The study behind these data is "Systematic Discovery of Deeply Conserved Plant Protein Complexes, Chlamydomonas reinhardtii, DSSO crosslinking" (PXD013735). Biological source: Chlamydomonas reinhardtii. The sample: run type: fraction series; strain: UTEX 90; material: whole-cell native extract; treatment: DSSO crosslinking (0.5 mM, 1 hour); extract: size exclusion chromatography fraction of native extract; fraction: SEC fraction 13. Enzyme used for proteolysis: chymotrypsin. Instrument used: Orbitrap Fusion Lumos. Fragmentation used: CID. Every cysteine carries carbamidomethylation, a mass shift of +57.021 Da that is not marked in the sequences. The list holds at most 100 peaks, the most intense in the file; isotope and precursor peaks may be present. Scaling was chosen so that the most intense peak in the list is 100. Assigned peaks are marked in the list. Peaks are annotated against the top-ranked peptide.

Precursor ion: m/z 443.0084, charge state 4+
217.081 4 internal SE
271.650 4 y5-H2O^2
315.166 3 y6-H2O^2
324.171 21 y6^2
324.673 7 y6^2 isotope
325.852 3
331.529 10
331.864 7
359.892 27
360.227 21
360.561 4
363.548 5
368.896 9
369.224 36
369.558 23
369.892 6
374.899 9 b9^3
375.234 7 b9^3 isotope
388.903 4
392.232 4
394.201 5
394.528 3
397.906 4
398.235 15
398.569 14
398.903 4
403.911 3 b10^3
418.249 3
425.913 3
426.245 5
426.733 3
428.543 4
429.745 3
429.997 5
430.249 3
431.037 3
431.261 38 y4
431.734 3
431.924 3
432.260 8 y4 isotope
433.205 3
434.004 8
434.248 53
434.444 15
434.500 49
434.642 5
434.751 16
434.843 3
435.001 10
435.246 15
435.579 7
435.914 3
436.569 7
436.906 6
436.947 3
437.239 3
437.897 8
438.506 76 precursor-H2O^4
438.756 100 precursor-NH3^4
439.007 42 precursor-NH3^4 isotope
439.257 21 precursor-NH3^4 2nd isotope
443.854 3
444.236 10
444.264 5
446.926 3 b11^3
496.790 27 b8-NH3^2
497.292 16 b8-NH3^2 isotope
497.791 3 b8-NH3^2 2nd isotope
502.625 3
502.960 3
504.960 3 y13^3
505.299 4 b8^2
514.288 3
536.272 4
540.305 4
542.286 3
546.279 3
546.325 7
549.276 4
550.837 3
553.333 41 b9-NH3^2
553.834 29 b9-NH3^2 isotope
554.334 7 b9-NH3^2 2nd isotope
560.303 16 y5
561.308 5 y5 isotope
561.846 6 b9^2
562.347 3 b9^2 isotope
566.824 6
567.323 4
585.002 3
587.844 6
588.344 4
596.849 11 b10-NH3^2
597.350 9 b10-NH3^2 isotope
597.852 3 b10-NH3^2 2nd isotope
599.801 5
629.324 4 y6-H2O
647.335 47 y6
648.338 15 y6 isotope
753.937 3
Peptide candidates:
1. QKIRRQQAISEGKVQ (0.85)
Elemental formula: C74H133N27O23
Precursor error: -1.3 ppm
Matched intensity: 53%
Bond coverage: 5 of 14
From protein: Mg-protoporphyrin IX chelatase (CHLRE_05g242000v5, A8I531)
Protein positions: 527-541
Taxon: Chlamydomonas reinhardtii
Observed mass: 1768.004 Da
Termini: one end was not made by the enzyme